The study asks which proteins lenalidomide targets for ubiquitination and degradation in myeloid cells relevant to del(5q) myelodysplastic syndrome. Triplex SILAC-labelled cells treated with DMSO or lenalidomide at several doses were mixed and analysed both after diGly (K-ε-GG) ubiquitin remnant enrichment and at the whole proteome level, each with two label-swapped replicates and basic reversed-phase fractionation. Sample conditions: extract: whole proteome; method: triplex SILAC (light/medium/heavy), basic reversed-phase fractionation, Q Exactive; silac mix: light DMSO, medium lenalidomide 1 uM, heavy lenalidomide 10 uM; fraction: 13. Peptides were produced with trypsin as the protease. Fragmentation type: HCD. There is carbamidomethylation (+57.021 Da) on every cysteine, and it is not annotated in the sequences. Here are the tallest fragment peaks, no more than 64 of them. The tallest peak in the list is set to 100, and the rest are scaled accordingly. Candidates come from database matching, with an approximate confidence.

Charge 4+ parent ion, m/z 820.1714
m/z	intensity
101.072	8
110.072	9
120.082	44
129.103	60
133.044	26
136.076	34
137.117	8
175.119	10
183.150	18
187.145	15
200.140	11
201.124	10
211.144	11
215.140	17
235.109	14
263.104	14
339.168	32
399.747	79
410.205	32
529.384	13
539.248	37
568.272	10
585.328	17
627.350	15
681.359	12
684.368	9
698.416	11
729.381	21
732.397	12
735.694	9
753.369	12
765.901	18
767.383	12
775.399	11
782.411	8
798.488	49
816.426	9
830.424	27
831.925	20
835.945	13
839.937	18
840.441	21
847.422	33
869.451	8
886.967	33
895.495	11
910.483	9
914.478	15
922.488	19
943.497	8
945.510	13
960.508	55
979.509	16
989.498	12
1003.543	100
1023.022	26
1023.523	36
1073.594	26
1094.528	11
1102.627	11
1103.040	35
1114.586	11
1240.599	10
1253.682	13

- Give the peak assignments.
  y1 +R (175.119) | y4 +KII (529.384) | y7 +PGD (798.488) | y7^2 (399.747) | y11 (1253.682) | y11^2 (627.350) | y12^2 +N (684.368) | y13^2 +Y (765.901) | y14^2 +E (830.424) | y15^2 +L (886.967) | y16^2 +A (922.488) | y17^2 +N (979.509) | y18^2 +S (1023.022) | y19^2 +C (1103.040) | y19^3 (735.694) | b2 +DF (263.104) | b6 (732.397) | b7 +D (847.422) | b8 +L (960.508) | b9 +I (1073.594) | b13^2 (753.369) | b21^2 (1240.599) | y8-H2O (895.495) | y19-NH3^2 (1094.528) | a2 (235.109) | immonium F (120.082) | immonium C(cam) (133.044) | immonium Y (136.076) | y18^2 M+1 (1023.523)

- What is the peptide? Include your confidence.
  DFLKDIDLICSNALEYNPDKDPGDKIIR
ID confidence: very strong, 99%

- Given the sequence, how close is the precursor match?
  With a calculated m/z of 820.1657, the error comes to +7.0 ppm.